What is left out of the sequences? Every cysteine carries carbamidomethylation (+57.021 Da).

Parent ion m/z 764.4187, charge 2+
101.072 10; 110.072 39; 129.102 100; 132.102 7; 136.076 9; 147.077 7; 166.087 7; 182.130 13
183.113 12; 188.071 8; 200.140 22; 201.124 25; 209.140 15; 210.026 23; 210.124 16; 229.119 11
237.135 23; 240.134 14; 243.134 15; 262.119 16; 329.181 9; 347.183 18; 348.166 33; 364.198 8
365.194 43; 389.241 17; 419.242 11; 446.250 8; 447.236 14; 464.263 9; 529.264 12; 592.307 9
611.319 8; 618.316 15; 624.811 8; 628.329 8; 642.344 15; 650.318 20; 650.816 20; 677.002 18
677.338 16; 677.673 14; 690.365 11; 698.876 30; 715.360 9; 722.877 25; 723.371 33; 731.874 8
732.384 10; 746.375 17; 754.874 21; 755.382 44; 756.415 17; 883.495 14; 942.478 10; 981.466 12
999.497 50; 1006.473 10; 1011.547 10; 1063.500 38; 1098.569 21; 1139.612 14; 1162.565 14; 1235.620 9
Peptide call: KAEAELLQQQKEL
Estimated confidence: confident, 99%
Modifications: none; Precursor mass error: -5.0 ppm; Matched intensity: 19%; Cleavages seen: 8 of 12; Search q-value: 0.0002; Precursor neutral mass: 1526.823 Da; Residues whose order the peaks leave open: K1-A2, A4-E5, L7-Q8, K11-E12
Interpreted peaks:
101.072: immonium Q
132.102: y(1)
182.130: b(2)-18
183.113: b(2)-17
200.140: b(2)
243.134: y(2)-18
329.181: b(3)
389.241: y(3)
529.264: b(5)
628.329: y(5)-17
642.344: b(6)
690.365: b(12)-17^2
698.876: b(12)^2
883.495: b(8)
1011.547: b(9)
1139.612: b(10)

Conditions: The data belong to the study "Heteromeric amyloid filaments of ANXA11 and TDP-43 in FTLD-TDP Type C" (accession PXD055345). Species: Homo sapiens. Experimental condition: material: prefrontal cortex, sarkosyl-insoluble filament extract; clinical group: FTLD-TDP type C; extract: sarkosyl-insoluble, chymotrypsin digest; fraction: 1. Digestion: chymotrypsin. Instrument = Q Exactive Plus; fragmentation = HCD.